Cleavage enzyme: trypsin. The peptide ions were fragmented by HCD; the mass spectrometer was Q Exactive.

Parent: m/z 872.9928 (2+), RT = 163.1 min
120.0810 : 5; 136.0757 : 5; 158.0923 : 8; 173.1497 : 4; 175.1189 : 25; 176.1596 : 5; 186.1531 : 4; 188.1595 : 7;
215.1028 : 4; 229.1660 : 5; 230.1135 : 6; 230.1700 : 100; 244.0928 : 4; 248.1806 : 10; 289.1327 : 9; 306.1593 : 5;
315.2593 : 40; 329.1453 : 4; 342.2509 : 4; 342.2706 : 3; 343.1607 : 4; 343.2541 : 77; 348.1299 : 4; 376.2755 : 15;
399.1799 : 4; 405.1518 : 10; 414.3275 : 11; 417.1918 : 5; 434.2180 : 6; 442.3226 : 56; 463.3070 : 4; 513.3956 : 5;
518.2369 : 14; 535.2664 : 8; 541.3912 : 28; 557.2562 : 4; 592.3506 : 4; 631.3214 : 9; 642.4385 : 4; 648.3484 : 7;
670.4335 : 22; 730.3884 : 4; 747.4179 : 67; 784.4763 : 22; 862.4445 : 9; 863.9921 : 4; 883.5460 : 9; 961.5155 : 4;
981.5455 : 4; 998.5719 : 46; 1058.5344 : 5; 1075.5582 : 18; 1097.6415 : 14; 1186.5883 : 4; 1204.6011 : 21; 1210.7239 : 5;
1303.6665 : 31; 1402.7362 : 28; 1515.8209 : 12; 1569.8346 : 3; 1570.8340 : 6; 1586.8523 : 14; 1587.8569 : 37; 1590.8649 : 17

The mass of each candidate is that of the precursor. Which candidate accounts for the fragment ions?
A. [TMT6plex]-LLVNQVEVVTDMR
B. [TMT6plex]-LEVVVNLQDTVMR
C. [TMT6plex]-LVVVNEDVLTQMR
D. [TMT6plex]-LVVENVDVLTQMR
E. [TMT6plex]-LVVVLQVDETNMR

The answer is D.

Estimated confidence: 99%
Labelled peaks:
y1 175.1189
y2 306.1593
y3 434.2180
y4 535.2664
y5 648.3484
y6 747.4179
y7 862.4445
y8 961.5155
y9 1075.5582
y10 1204.6011
y11 1303.6665
y12 1402.7362
b1 343.2541
b2 442.3226
b3 541.3912
b4 670.4335
b5 784.4763
b6 883.5460
b7 998.5719
b8 1097.6415
b9 1210.7239
y1-NH3 158.0923
y2-NH3 289.1327
y3-NH3 417.1918
y4-NH3 518.2369
y5-NH3 631.3214
y6-NH3 730.3884
y9-NH3 1058.5344
y10-H2O 1186.5883
b7-NH3 981.5455
a1 315.2593
a2 414.3275
a3 513.3956
a4 642.4385
p-H2O++ 863.9921
internal VD 215.1028
internal TQ 230.1135
internal EN 244.0928
internal NVD 329.1453
internal VEN 343.1607
cleaved tag 230.1700